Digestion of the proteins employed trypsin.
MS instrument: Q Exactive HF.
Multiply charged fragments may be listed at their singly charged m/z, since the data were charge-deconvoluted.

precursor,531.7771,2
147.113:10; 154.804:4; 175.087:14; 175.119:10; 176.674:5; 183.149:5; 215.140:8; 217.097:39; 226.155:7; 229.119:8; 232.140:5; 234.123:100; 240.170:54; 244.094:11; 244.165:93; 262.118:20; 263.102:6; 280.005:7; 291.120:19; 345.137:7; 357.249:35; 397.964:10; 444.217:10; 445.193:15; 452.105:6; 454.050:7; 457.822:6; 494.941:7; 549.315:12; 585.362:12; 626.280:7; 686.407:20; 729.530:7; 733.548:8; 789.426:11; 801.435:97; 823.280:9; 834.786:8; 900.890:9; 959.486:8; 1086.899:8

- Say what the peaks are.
  y1 147.113
y2 244.165
y3 357.249
y5 585.362
y6 686.407
y7 801.435
b2 262.118
y2-H2O 226.155
a2 234.123
int(TL) 215.140
int(LD) 229.119
int(FD) 263.102
int(DTLD) 445.193

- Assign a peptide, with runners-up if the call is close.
  * NFDTLDLPK 99%

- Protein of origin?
  Splicing regulator ARVCF (Arvcf, P98203), residues 640 to 648.

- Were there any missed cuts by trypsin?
  No missed sites.